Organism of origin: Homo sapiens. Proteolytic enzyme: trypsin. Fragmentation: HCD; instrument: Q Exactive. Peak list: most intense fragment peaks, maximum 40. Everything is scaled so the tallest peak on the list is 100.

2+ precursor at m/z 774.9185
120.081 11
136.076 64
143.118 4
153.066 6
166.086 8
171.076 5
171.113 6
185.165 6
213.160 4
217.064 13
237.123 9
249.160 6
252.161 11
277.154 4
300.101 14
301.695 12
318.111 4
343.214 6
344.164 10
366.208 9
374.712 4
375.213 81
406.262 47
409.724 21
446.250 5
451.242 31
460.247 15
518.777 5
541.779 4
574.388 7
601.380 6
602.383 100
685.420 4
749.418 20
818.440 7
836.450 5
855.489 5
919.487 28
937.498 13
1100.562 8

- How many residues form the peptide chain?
  The peptide has 11 residues.

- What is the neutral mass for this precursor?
  1547.822 Da, from (m/z − 1.00728) × 2.

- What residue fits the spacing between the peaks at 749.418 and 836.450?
  Between the peaks lies a gap of 87.032, matching serine (S), for which the residue mass is 87.032.

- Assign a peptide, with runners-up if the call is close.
  [TMTpro]-TPVM[Oxidation]STYLVAF
How sure: 99%
Close rivals: none close

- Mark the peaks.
  166.086: y1 +F
237.123: y2 +A
406.262: b1 +[TMTpro]-T
602.383: b3 +PV
749.418: b4 +M[Oxidation]
836.450: b5 +S
937.498: b6 +T
1100.562: b7 +Y
685.420: b4-CH4SO
818.440: b5-H2O
919.487: b6-H2O
574.388: a3
143.118: int VA-CO
171.113: int VA
185.165: int LV-CO
213.160: int LV
249.160: int YL-CO
277.154: int YL
344.164: int PVM[Oxidation]
120.081: imm. F
136.076: imm. Y

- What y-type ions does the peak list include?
  y1 and y2.

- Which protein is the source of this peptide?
  Puromycin-sensitive aminopeptidase (NPEPPS, P55786), residues 238 to 248.

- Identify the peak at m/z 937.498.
  m/z 937.498 is due to b6, that is, the first 6 residues (TPVMST), charge 1+.